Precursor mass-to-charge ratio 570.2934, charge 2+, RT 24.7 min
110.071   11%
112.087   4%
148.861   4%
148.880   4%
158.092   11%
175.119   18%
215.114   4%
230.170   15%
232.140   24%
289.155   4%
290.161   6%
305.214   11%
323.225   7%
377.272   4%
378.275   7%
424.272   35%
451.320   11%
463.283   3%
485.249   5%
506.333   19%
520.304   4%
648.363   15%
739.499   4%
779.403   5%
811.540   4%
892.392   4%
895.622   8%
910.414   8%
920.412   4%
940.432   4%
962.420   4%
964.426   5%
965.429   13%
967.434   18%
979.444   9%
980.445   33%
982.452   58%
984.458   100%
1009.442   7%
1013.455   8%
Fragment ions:
  175.119 y1
  232.140 y2
  463.283 b2
  520.304 b3
  648.363 b4
  779.403 b5
  158.092 y1-NH3
  215.114 y2-NH3
  112.087 imm R-NH3
  305.214 whole tag
Suggested sequence: (+304.21)-GTGQMEGR [firm, 99%]
Formula: C39[13C]7H79N13[15N]2O16S; Calculated mass: 1138.5725 Da; Error: -0.3 ppm; Cleavages seen: 6 of 7; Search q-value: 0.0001; Protein match: Ras GTPase-activating protein-binding protein 2 (G3bp2, P97379); Position in protein: 469-476; Order not fixed by the main ion series: G1-T2

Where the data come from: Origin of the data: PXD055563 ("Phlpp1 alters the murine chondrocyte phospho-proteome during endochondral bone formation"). Sample species: Mus musculus. Digestion protease: trypsin. Data acquired on Orbitrap Fusion Lumos.